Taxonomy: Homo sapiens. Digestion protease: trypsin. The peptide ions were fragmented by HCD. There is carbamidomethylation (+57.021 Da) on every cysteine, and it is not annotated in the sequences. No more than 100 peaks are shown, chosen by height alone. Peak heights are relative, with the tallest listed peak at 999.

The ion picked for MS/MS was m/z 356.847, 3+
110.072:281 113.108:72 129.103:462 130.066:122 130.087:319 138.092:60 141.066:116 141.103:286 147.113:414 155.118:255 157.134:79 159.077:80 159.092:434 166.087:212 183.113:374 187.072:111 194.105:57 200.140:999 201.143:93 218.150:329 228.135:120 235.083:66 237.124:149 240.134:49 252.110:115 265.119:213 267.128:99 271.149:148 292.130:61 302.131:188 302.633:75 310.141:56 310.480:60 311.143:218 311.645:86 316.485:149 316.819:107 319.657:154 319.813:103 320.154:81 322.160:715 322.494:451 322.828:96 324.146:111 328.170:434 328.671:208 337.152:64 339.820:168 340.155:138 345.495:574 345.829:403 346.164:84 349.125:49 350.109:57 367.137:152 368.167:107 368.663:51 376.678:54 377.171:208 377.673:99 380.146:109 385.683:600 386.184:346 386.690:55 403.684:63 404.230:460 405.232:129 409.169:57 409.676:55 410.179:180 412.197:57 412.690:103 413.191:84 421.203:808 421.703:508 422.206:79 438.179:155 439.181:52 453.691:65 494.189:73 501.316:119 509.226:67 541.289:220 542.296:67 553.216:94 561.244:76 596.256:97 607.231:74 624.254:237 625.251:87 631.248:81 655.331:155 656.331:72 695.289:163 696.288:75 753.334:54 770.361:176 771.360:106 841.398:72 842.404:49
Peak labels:
mz,ion
110.07,immonium H
129.10,y1-H2O
130.09,y1-NH3
147.11,y1
159.08,AD-CO internal
159.09,immonium W
187.07,AD internal
194.11,y3-NH3(2+)
200.14,a2
201.14,a2 isotope
218.15,y2
228.14,b2
252.11,NH internal
271.15,y4(2+)
319.66,y5-NH3(2+)
324.15,b6-H2O(2+)
328.17,y5(2+)
328.67,y5(2+) isotope
367.14,DNH internal
376.68,y6-H2O(2+)
377.17,y6-NH3(2+)
377.67,y6-NH3(2+) isotope
385.68,y6(2+)
386.18,y6(2+) isotope
404.23,y3
405.23,y3 isotope
412.20,y7-H2O(2+)
412.69,y7-NH3(2+)
413.19,y7-NH3(2+) isotope
421.20,y7(2+)
421.70,y7(2+) isotope
422.21,y7(2+) 2nd isotope
509.23,NHWA internal
541.29,y4
542.30,y4 isotope
553.22,DNHW internal
655.33,y5
656.33,y5 isotope
753.33,y6-NH3
770.36,y6
771.36,y6 isotope
841.40,y7
842.40,y7 isotope
Peptide: NLADNHWAK
How sure: 99%
Close rivals: nothing close
Calculated monoisotopic mass: 1067.5148 Da
Explained intensity: 54%
Bond coverage: 7 of 8
Protein's organism: Homo sapiens
Observed mass: 1067.519 Da
Order not shown by the fragments: N1-L2